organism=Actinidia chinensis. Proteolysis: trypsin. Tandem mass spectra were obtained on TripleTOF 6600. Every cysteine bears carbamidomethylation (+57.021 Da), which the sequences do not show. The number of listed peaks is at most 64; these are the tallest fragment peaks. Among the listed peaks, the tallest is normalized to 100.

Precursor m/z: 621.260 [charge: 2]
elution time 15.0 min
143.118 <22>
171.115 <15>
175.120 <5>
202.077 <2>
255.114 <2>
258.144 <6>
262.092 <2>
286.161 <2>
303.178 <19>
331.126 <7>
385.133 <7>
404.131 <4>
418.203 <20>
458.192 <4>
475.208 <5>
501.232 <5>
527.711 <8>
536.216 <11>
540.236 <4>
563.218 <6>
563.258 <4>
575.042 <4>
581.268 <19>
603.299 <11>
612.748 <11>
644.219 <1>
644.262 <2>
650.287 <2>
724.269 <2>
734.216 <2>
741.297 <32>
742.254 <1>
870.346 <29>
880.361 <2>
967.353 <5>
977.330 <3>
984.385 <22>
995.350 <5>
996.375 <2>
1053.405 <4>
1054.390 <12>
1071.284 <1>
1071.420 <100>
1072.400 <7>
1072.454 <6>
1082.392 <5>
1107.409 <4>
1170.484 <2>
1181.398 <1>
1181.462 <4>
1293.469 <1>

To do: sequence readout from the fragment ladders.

A precursor at m/z 621.260 with charge 2+ means a neutral mass of 1240.505 Da.

We read the y series from the C-terminus, starting from water plus a proton (19.018):
y1 175.120: +156.102 = R
y2 303.178: +128.058 = Q
y3 418.203: +115.025 = D
y4 581.268: +163.065 = Y
y5 741.297: +160.029 = C(+57.02)
y6 870.346: +129.049 = E
y7 984.385: +114.039 = N
y8 1071.420: +87.035 = S
y9 1170.484: +99.064 = V
Between the last y ion and the whole peptide (MH+): 71.03 = A

The b series goes from the N-terminus, and its starting value is a proton (1.007):
b2 171.115: +170.108 = maybe A + V, or G + L/I; order not shown
b3 258.144: +87.029 = S
b5 501.232: +243.088 = maybe D + Q, or E + N, or G + W; order not shown

The matching sequence is AVSNECYDQR, which has a calculated mass of 1240.514 Da.

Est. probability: 90%
Annotated peaks: {"a2": 143.118, "b2": 171.115, "y1": 175.120, "b3": 258.144, "y2": 303.178, "int. SNE": 331.126, "y3": 418.203, "b5": 501.232, "y8++": 536.216, "y4-H2O": 563.258, "y4": 581.268, "prec-NH3++": 612.748, "y5-NH3": 724.269, "y5": 741.297, "y6": 870.346, "y7-NH3": 967.353, "y7": 984.385, "y8-H2O": 1053.405, "y8-NH3": 1054.390, "y8": 1071.420, "y9": 1170.484}